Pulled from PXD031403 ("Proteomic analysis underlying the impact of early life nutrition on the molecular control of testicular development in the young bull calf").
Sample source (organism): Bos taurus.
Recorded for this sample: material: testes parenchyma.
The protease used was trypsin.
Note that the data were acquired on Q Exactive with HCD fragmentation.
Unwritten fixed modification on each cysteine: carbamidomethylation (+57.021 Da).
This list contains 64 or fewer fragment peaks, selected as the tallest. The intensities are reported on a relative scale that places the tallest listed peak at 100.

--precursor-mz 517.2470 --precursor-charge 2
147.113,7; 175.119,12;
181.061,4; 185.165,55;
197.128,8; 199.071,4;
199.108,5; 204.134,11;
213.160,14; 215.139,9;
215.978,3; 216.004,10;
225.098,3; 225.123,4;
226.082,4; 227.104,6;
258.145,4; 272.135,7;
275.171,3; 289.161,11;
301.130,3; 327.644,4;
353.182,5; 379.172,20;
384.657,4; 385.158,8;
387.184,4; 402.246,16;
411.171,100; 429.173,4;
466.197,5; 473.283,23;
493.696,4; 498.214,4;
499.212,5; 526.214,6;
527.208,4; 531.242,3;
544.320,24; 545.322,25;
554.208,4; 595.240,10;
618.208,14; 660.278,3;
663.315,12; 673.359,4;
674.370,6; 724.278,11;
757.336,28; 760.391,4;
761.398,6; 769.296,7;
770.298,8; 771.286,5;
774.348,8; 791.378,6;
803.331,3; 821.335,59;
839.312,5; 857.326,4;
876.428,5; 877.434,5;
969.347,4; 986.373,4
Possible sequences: {"VIPEEM(+15.99)N(+0.98)GK": "very high, 99%"}
Modifications: oxidation on M6 and deamidation on N7
Elemental formula: C43H72N10O17S
Precursor mass error: -0.3 ppm
Intensity explained: 52%
Cleavages seen: 6 of 8
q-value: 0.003
From protein: Protein 4.1 (EPB41L2, A0A3Q1LWK1)
Neutral mass: 1032.479 Da
Residues whose order the peaks leave open: V1-I2, M6-N7
Ions assigned:
m/z 147.113: y1
m/z 185.165: a2
m/z 199.108: PE-CO internal
m/z 204.134: y2
m/z 213.160: b2
m/z 227.104: PE internal
m/z 379.172: y7-CH4SO 2+
m/z 411.171: y7 2+
m/z 466.197: y4
m/z 531.242: y5-CH4SO
m/z 595.240: y5
m/z 618.208: PEEM(+15.99)N(+0.98) internal
m/z 724.278: y6
m/z 757.336: y7-CH4SO
m/z 803.331: y7-H2O
m/z 821.335: y7